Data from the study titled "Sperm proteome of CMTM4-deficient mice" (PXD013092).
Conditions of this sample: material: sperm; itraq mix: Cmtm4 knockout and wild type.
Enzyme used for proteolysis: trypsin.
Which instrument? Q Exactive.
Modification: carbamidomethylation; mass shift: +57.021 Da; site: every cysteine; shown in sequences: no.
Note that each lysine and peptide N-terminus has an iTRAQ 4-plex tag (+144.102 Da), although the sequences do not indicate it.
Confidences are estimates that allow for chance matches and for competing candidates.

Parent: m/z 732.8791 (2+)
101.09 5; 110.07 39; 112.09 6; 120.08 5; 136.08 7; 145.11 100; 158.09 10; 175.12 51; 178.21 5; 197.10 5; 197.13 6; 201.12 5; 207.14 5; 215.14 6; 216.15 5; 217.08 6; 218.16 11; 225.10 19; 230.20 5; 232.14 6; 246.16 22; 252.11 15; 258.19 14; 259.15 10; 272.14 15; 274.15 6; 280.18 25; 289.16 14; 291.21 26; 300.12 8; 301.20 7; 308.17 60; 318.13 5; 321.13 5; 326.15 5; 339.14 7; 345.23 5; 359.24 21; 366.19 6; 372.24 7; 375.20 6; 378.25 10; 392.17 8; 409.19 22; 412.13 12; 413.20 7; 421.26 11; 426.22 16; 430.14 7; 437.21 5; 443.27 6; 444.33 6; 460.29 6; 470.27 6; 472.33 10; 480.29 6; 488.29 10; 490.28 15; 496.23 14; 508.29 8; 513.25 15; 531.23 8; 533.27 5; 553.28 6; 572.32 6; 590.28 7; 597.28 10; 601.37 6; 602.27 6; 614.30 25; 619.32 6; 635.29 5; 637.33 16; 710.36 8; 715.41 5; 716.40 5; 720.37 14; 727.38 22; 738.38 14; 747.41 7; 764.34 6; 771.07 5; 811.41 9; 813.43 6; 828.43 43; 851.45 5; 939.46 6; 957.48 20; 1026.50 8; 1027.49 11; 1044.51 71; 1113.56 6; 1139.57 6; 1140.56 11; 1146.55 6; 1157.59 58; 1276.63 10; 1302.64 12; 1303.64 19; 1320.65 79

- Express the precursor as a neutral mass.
  Result 1463.744 Da; calc: (m/z − 1.00728) × 2.

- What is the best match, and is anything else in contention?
  YLSETLTSHNR - 0.99

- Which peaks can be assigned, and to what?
  175.12 → y1 +R
289.16 → y2 +N
426.22 → y3 +H
513.25 → y4 +S
614.30 → y5 +T
727.38 → y6 +L
828.43 → y7 +T
957.48 → y8 +E
1044.51 → y9 +S
1157.59 → y10 +L
308.17 → b1 +Y
421.26 → b2 +L
508.29 → b3 +S
637.33 → b4 +E
738.38 → b5 +T
158.09 → y1-NH3
272.14 → y2-NH3
409.19 → y3-NH3
496.23 → y4-NH3
597.28 → y5-NH3
710.36 → y6-NH3
811.41 → y7-NH3
939.46 → y8-H2O
1026.50 → y9-H2O
1027.49 → y9-NH3
1139.57 → y10-H2O
1140.56 → y10-NH3
490.28 → b3-H2O
619.32 → b4-H2O
720.37 → b5-H2O
280.18 → a1
480.29 → a3
197.10 → int SH-CO
197.13 → int TL-H2O
201.12 → int LS
215.14 → int TL
217.08 → int SE
225.10 → int SH
252.11 → int HN
300.12 → int SET-H2O
318.13 → int SET
321.13 → int SHN-H2O
326.15 → int TSH
339.14 → int SHN
110.07 → imm H
112.09 → imm R-NH3
136.08 → imm Y
145.11 → intact tag